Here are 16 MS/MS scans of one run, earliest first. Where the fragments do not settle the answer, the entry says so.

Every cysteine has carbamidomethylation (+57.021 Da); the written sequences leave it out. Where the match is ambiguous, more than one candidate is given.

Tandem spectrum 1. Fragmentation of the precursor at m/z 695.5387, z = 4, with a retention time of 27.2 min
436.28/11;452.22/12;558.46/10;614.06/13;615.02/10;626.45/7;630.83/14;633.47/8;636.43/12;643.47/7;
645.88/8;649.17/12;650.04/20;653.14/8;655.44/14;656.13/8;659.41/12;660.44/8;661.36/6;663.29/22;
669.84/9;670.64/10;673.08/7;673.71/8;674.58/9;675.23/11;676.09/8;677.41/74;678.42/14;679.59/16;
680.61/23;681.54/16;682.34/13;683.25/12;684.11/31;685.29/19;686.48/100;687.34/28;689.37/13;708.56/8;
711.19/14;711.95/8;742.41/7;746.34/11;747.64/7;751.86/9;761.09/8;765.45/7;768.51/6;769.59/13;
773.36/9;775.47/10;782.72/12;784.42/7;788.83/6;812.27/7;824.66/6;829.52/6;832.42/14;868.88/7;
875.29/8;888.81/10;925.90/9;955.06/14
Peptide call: RPDGEGCVDEN(deam)ECQTKPGICEN(deam)GR, probability 0.35; RPDGEGCVDENECQ(deam)TKPGICEN(deam)GR, probability 0.25; R(cit)PDGEGCVDENECQTKPGICEN(deam)GR, probability 0.10; RPDGEGCVDENECQTKPGICEN(deam)GR isolated at M+1, probability 0.05; anything else, probability 0.25
Fragment matches for the first candidate: b8^2 = 436.28; b10^2 = 558.46; y5 = 636.43; b12^2 = 680.61; y13^2 = 775.47; y16^2 = 955.06

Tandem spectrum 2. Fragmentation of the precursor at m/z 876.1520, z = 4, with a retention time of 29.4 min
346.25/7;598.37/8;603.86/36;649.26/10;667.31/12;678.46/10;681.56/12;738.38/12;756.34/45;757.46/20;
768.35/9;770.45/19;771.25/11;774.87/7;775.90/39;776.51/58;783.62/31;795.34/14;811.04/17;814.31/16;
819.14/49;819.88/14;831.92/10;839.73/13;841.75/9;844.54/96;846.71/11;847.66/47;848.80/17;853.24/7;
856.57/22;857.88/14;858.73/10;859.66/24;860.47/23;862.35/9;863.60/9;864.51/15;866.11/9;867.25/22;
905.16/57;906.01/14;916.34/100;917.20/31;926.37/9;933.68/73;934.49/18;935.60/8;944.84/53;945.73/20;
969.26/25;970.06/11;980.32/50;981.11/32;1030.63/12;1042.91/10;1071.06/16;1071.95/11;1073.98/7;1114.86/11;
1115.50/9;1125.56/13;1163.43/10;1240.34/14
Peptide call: GAP(ox)GDRGEP(ox)GPP(ox)GPAGFAGPP(ox)GADGQP(ox)GAKGEPGDAGAK, probability 0.35; GAP(ox)GDRGEP(ox)GPP(ox)GPAGFAGPP(ox)GADGQPGAKGEP(ox)GDAGAK, probability 0.20; anything else, probability 0.45
Fragment matches for the first candidate: y4 = 346.25; y20^3 = 603.86; y15^2 = 678.46; b15^2 = 681.56; b8-H2O or y25^3 = 738.38; b8 = 756.34; b8+i = 757.46; b17^2 = 783.62; b18^2 = 819.14; b19^2 = 847.66; y19^2 = 856.57; y29^3 = 859.66; y20^2 = 905.16; y31^3 = 916.34; b10 = 926.37; y21^2 = 933.68; y22^2 = 969.26; y23^2 = 1042.91; y24^2 = 1071.06; b24^2 = 1073.98; y28^2 = 1240.34

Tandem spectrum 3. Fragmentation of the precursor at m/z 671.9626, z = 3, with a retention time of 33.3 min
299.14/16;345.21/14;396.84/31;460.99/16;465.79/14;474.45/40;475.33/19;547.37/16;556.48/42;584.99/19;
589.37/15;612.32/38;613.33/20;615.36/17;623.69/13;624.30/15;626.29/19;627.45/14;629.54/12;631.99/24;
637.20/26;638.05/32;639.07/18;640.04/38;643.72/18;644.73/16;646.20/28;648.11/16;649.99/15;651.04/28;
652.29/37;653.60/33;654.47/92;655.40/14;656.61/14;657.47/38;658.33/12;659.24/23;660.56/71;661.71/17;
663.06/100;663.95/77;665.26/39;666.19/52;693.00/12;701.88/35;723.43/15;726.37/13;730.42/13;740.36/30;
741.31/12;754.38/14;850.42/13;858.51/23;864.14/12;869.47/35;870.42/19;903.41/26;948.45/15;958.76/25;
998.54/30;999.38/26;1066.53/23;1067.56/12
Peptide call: CHAGHLN(deam)GVYYQ(deam)GGTYSK, probability 0.50; CHAGHLN(deam)GVYYQGGTYSK isolated at M+1, probability 0.05; anything else, probability 0.45
Fragment matches for the first candidate: b9^2 = 474.45; y6 = 612.32; b11^2 = 637.20; parent-H2O^3 = 666.19; b12^2 = 701.88; y7-H2O = 723.43; y13^2 = 726.37; b13^2 = 730.42

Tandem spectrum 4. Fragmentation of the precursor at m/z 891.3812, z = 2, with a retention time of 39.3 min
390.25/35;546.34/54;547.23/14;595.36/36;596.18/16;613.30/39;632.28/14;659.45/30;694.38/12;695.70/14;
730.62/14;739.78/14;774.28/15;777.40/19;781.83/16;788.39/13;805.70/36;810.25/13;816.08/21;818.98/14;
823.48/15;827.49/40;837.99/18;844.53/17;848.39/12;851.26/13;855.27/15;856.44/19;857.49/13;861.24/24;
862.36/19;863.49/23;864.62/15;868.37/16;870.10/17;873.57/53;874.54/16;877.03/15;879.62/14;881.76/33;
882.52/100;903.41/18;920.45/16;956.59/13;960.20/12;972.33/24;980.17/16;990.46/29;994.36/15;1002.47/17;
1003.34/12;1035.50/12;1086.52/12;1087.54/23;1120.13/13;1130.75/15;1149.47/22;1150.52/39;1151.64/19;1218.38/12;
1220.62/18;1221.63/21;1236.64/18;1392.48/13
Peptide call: GDN(deam)GDTACSN(deam)EIGVGVSK, probability 0.90
Chemical formula: C69H112N20O33S | Share of listed intensity explained: 38% | Cleavages seen: 9 of 17 | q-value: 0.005
Fragment matches: y4 = 390.25; y6 = 546.34; y6+i = 547.23; b7 = 632.28; y7 = 659.45; b8-H2O = 774.28; y8 = 788.39; y16^2 = 805.70; a9 = 851.26; b9-H2O = 861.24; parent-H2O^2 = 882.52; y9 = 903.41; y10 = 990.46; b10 = 994.36; y11 = 1150.52; y11+i = 1151.64; b12-H2O = 1218.38; y12 = 1221.63; b14 = 1392.48

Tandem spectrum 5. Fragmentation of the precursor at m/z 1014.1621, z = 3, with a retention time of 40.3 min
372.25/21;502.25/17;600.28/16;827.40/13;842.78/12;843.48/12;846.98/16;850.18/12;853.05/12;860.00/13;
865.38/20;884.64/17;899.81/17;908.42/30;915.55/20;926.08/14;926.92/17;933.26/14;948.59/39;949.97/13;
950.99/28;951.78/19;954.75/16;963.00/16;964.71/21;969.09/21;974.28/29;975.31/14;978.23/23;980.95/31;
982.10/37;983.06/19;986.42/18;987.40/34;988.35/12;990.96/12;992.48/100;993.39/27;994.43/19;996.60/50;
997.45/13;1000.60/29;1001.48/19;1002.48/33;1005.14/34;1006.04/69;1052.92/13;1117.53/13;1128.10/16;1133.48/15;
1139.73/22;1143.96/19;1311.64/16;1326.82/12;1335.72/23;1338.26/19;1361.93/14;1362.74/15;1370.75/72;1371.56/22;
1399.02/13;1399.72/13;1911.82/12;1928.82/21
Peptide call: KN(deam)HKEEM(ox)SQLTGQNSGDVNVEINVAPGK, probability 0.45; KNHKEEM(ox)SQ(deam)LTGQNSGDVNVEINVAPGK, probability 0.10; KNHKEEM(ox)SQLTGQN(deam)SGDVNVEINVAPGK, probability 0.10; KNHKEEM(ox)SQLTGQNSGDVNVEINVAPGK isolated at M+1, probability 0.05; anything else, probability 0.30
Fragment matches for the first candidate: y4 = 372.25; y8 = 827.40; b15^2 = 865.38; y18^2 = 899.81; y9-H2O or b25-H2O^3 = 908.42; y26^3 = 933.26; y11 = 1139.73; y13 = 1311.64; b25-H2O^2 = 1361.93; b25^2 = 1370.75; y26^2 or y14 = 1399.02; y19 = 1911.82

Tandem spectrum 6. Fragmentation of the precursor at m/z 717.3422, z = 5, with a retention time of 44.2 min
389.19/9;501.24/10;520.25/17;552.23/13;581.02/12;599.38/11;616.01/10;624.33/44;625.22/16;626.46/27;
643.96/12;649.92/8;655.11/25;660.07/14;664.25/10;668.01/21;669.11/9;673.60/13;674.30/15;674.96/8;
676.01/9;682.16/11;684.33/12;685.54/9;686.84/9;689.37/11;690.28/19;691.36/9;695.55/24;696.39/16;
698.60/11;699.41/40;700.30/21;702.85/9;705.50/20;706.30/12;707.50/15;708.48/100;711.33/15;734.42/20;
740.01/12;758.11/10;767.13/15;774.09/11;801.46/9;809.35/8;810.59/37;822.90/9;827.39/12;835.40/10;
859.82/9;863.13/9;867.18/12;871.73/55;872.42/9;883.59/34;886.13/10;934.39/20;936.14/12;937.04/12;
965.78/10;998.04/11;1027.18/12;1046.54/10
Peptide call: TLLEGEESRMSGECAPNVSVSVSTSHTTISGGGSR isolated at M+3, probability 0.85; anything else, probability 0.15
Chemical formula: C143H239N45O58S2 | Share of listed intensity explained: 13% | Cleavages seen: 6 of 34
Fragment matches: y6 = 520.25; y13^2 = 624.33; y8 = 734.42; y17^2 = 810.59; y9 = 835.40; y20^2 = 965.78

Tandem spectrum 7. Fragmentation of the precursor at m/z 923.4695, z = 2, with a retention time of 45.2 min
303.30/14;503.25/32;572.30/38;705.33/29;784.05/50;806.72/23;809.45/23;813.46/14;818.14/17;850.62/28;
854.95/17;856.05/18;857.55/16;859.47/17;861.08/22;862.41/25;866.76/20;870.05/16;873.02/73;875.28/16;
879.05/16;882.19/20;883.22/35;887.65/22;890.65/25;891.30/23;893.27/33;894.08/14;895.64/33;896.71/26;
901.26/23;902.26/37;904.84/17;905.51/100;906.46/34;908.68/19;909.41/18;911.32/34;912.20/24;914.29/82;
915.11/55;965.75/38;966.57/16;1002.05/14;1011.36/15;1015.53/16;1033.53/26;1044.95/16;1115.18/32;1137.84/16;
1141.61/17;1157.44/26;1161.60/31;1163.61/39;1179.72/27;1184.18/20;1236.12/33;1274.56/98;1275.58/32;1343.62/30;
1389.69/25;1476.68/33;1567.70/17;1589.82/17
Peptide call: KQISN(deam)LQQSISDAEQR, probability 0.99
Chemical formula: C75H128N24O30 | Share of listed intensity explained: 37% | Cleavages seen: 11 of 15 | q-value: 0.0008
Fragment matches: y2 = 303.30; y4 = 503.25; b5 = 572.30; y6 = 705.33; b7 = 813.46; y15^2 = 859.47; y8 = 905.51; y8+i = 906.46; parent-H2O^2 = 914.29; y9-H2O = 1015.53; y9 = 1033.53; b10 = 1141.61; y10 = 1161.60; y11 = 1274.56; y11+i = 1275.58; b12 = 1343.62; y12 = 1389.69; y13 = 1476.68; y14 = 1589.82

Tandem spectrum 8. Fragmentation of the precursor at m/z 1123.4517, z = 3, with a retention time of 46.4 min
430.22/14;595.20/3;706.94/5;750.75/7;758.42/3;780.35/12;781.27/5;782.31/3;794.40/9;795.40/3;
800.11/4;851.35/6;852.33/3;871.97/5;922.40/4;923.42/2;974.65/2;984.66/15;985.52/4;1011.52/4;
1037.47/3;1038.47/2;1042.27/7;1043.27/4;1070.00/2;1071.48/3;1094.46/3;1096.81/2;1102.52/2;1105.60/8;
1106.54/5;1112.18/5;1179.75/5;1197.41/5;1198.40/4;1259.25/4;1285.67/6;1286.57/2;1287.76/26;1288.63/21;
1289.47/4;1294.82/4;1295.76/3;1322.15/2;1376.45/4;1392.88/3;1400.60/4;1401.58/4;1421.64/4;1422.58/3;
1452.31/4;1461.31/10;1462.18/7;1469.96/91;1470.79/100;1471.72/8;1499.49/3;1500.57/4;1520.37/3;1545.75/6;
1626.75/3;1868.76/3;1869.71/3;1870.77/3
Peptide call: DSQVPGPIGCN(deam)CDPQGSVSSQCDAAGQCQCK, probability 0.35; DSQVPGPIGCNCDPQ(deam)GSVSSQCDAAGQCQCK, probability 0.20; DSQVPGPIGCNCDPQGSVSSQCDAAGQ(deam)CQCK, probability 0.15; DSQVPGPIGCNCDPQGSVSSQ(deam)CDAAGQCQCK, probability 0.15; anything else, probability 0.15
Fragment matches for the first candidate: b4 = 430.22; y4 = 595.20; y12^2 = 706.94; y6 = 780.35; y6+i = 781.27; b8 = 794.40; b8+i = 795.40; y16^2 = 871.97; y8 = 922.40; y8+i = 923.42; y18^2 = 984.66; b10 = 1011.52; y9 = 1037.47; y9+i = 1038.47; y10 = 1197.41; y10+i = 1198.40; y23^2 = 1287.76; y26^2 = 1421.64; y27-H2O^2 = 1461.31; y27^2 = 1469.96; y13 = 1499.49; b15 = 1626.75; y17 = 1870.77

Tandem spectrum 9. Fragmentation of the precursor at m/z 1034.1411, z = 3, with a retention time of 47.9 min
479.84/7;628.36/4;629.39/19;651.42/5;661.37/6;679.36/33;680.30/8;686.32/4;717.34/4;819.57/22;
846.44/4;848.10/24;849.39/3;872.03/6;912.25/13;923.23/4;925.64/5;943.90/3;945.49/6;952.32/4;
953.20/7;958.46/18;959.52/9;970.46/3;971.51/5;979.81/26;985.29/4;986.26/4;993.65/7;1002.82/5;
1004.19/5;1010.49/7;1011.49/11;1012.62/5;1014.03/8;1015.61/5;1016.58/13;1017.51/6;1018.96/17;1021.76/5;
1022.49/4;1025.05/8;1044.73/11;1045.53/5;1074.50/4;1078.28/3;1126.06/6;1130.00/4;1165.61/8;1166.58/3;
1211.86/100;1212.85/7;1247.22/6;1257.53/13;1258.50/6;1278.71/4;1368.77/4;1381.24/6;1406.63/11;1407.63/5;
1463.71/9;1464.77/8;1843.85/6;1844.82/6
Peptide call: GLP(ox)GPP(ox)GAP(ox)GPQGFQGPPGEP(ox)GEP(ox)GASGPM(ox)GPR, probability 0.25; GLP(ox)GPP(ox)GAP(ox)GPQGFQGPPGEP(ox)GEP(ox)GASGP(ox)MGPR, probability 0.05; GLP(ox)GPP(ox)GAP(ox)GPQGFQGPPGEP(ox)GEP(ox)GASGPMGP(ox)R, probability 0.05; anything else, probability 0.65
Fragment matches for the first candidate: y10^2 = 479.84; y13^2 = 629.39; b8-H2O = 661.37; b8 = 679.36; b8+i = 680.30; y7 = 717.34; y17^2 = 819.57; y18^2 = 848.10; b10 = 849.39; y19^2 = 912.25; y10 = 958.46; y10+i = 959.52; y21^2 = 1014.03; b12 = 1074.50; y22^2 = 1078.28; y25^2 = 1211.86; y26^2 = 1247.22; y13 = 1257.53; y13+i = 1258.50; b14 = 1278.71; b15 = 1406.63; b15+i = 1407.63; b16 = 1463.71; b16+i = 1464.77; b20 = 1843.85; b20+i = 1844.82

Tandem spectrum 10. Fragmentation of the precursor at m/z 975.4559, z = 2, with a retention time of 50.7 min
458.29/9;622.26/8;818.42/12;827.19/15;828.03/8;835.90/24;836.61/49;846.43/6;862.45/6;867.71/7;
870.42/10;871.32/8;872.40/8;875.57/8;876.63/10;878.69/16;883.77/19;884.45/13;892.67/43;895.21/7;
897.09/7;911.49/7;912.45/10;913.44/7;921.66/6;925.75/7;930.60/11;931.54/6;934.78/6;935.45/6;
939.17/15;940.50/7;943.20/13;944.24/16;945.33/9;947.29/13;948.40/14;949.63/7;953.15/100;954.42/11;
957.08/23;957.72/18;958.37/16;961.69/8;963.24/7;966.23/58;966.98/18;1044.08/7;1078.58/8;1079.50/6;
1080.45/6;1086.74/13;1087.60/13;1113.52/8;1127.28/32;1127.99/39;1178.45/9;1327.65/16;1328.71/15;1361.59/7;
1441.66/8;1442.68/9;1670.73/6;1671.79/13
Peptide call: VVSGM(ox)VNCN(deam)DDQGVLLGR, probability 0.25; VVSGM(ox)VN(deam)CNDDQGVLLGR, probability 0.15; VVSGM(ox)VNCNDDQ(deam)GVLLGR, probability 0.05; anything else, probability 0.55
Fragment matches for the first candidate: y4 = 458.29; b8-NH3 = 846.43; y16^2 = 876.63; y9-H2O = 954.42; parent-H2O^2 = 966.23; y10 = 1087.60; y12 = 1361.59; y13-H2O = 1442.68

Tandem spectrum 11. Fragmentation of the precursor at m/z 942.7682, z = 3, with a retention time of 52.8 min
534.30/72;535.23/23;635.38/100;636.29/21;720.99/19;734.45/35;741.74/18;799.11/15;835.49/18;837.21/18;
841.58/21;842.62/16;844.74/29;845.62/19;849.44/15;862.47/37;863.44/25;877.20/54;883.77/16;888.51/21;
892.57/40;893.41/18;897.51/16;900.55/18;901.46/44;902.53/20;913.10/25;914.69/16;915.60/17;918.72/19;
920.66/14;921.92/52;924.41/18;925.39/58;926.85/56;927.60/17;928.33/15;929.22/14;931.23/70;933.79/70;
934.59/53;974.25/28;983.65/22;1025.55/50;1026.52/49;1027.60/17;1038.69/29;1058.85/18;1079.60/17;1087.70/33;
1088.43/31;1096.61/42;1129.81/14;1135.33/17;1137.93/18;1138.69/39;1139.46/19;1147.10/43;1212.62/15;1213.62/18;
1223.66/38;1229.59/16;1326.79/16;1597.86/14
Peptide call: QATAHCPNSYVN(deam)N(deam)NDIYQVTPVYR, probability 0.25; QATAHCPNSYVN(deam)NN(deam)DIYQVTPVYR, probability 0.20; QATAHCPNSYVNN(deam)N(deam)DIYQVTPVYR, probability 0.15; QATAHCPN(deam)SYVNN(deam)NDIYQVTPVYR, probability 0.05; anything else, probability 0.35
Fragment matches for the first candidate: y4 = 534.30; y4+i = 535.23; y5 = 635.38; y5+i = 636.29; y6 = 734.45; y12^2 = 741.74; b15^2 = 844.74; y7 = 862.47; y7+i = 863.44; b16-H2O^2 = 892.57; b16^2 = 901.46; y16^2 or b17-H2O^2 = 974.25; y8 = 1025.55; y18^2 = 1079.60; b19-H2O^2 = 1087.70; b19^2 = 1096.61; y9 = 1138.69; b20^2 = 1147.10; b11-NH3 = 1212.62; b11 = 1229.59; b23^2 = 1326.79; y13 = 1597.86

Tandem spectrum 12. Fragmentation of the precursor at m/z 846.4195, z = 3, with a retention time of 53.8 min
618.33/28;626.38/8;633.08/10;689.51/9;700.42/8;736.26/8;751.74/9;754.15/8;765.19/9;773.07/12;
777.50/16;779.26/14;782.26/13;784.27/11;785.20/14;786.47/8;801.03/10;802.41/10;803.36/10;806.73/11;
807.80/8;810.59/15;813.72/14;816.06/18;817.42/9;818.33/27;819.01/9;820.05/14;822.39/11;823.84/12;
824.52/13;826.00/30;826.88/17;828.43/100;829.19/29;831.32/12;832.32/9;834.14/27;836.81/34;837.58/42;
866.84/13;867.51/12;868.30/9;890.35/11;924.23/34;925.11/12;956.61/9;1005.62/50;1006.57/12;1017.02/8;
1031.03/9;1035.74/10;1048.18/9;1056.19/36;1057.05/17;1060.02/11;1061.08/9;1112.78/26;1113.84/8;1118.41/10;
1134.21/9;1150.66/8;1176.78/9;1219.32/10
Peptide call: AIQ(deam)LTYNPDESSKPNM(ox)IDAATLK, probability 0.20; AIQLTYNPDESSKPNM(ox)IDAATLK isolated at M+1, probability 0.15; AIQLTYN(deam)PDESSKPNM(ox)IDAATLK, probability 0.15; AIQLTYNPDESSKPN(deam)M(ox)IDAATLK, probability 0.15; anything else, probability 0.35
Fragment matches for the first candidate: y6 = 618.33; y15^2 = 818.33; y16^2 = 866.84; y17^2 = 924.23; y18^2 = 1005.62; y19^2 = 1056.19; y20^2 = 1112.78

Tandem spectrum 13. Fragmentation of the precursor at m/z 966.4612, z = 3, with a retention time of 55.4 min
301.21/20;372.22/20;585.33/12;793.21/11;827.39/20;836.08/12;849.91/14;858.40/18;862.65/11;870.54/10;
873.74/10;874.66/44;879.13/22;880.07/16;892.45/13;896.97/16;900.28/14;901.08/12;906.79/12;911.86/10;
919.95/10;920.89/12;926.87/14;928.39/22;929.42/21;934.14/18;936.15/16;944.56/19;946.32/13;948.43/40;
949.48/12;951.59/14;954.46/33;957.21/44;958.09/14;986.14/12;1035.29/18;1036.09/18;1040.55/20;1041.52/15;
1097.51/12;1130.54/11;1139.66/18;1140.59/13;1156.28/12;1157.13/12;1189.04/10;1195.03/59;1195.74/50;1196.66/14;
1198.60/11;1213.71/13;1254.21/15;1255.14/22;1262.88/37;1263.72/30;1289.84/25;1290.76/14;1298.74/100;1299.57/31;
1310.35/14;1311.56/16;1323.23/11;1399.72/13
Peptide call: NHKEEMSQLTGQN(deam)SGDVNVEINVAPGK isolated at M+1, probability 0.65; NHKEEMSQLTGQ(deam)NSGDVNVEINVAPGK isolated at M+1, probability 0.20; anything else, probability 0.15
Fragment matches for the first candidate: y3 = 301.21; y4 = 372.22; y6 = 585.33; b14^2 = 793.21; y8 = 827.39; y17^2 = 849.91; b16-H2O^2 = 870.54; b17-H2O^2 = 919.95; y19^2 = 957.21; b18^2 = 986.14; y10 = 1040.55; y10+i = 1041.52; b9 = 1097.51; y22^2 = 1130.54; y11 = 1139.66; y11+i = 1140.59; y23^2 = 1195.03; b10 = 1198.60; b22^2 = 1213.71; b23-H2O^2 = 1254.21; b23^2 = 1262.88; b24^2 = 1298.74; y13 = 1311.56; y25^2 = 1323.23

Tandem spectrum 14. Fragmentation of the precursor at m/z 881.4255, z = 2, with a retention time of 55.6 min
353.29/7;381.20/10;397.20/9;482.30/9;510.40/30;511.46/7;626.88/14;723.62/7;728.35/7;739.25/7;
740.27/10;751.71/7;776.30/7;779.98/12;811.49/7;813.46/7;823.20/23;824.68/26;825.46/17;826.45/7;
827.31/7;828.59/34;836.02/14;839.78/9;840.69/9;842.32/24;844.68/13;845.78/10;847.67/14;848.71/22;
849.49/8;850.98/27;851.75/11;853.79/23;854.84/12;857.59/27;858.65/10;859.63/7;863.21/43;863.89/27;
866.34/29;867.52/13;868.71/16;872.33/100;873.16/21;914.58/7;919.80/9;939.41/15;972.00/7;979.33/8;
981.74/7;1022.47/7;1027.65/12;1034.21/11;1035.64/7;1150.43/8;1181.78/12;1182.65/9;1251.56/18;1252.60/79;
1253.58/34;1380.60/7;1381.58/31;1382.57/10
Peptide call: LPAVEPTDQAQ(deam)YLCR, probability 0.90
Chemical formula: C76H120N20O26S | Share of listed intensity explained: 36% | Cleavages seen: 6 of 14
Fragment matches: a4 = 353.29; b4 = 381.20; a5 = 482.30; b5 = 510.40; b5+i = 511.46; y10^2 = 626.88; y5 = 740.27; y13^2 = 776.30; y6 = 811.49; parent-H2O^2 = 872.33; y7 = 939.41; b10 = 1022.47; y10 = 1252.60; y10+i = 1253.58; y11 = 1381.58; y11+i = 1382.57

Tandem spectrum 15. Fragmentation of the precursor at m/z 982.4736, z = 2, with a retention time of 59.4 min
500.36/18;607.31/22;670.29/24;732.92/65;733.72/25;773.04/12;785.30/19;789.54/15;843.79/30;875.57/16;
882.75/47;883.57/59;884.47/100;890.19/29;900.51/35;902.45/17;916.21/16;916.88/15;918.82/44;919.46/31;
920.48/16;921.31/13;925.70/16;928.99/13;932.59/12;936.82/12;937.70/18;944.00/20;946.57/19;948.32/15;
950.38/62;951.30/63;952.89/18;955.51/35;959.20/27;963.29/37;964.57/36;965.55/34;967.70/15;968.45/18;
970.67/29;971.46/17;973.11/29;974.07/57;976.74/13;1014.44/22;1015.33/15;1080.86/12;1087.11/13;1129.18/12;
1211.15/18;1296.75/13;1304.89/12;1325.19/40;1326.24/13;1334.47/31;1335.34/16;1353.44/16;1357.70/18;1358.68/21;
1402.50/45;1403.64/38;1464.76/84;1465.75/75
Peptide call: SLGEIPAM(ox)AQPFVSSEER, probability 0.70; anything else, probability 0.30
Fragment matches: b5 = 500.36; y5 = 607.31; y13^2 = 732.92; y14^2 = 789.54; y16^2 = 882.75; y8 = 950.38; b10 = 1014.44; b10+i = 1015.33; y11 = 1296.75; b13 = 1357.70; y13 = 1464.76; y13+i = 1465.75

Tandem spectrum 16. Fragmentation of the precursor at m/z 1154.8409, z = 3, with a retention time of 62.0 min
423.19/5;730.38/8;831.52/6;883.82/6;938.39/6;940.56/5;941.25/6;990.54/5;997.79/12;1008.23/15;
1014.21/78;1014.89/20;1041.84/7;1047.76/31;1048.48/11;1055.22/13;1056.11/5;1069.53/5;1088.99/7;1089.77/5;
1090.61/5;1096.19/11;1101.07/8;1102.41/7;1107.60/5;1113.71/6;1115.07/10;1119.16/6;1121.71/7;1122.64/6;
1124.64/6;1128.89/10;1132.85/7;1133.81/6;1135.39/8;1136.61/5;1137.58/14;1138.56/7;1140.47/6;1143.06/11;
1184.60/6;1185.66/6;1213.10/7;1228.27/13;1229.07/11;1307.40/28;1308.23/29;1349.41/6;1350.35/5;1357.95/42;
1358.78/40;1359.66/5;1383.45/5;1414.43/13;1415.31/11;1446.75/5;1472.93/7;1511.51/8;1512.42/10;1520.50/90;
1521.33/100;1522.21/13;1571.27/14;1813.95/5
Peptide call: TGYTPDITGTSCVDLN(deam)ECN(deam)QAPKPCNFICK, probability 0.45; TGYTPDITGTSCVDLN(deam)ECNQ(deam)APKPCNFICK, probability 0.35; TGYTPDITGTSCVDLNECN(deam)Q(deam)APKPCNFICK, probability 0.05; anything else, probability 0.15
Fragment matches for the first candidate: b4 = 423.19; b7-H2O = 730.38; b8-H2O = 831.52; y14^2 = 883.82; y7 = 938.39; y15^2 = 941.25; y16^2 = 997.79; y26-H2O^3 = 1008.23; y26^3 = 1014.21; y27^3 = 1047.76; y8-H2O = 1048.48; y17^2 = 1055.22; y18-H2O^2 or y28-H2O^3 = 1096.19; y28^3 = 1102.41; b20^2 = 1115.07; y20^2 = 1228.27; y22^2 = 1307.40; y23^2 = 1357.95; y24^2 = 1414.43; y26^2 = 1520.50; y27^2 = 1571.27

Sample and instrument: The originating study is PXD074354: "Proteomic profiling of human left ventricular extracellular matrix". The sample was sourced from Homo sapiens. Sample details: material: decellularized left ventricular extracellular matrix (pooled). For digestion, trypsin was used. Instrument used: LTQ Orbitrap. Fragmentation used: CID. Expect fragment mass errors of up to 0.5 m/z.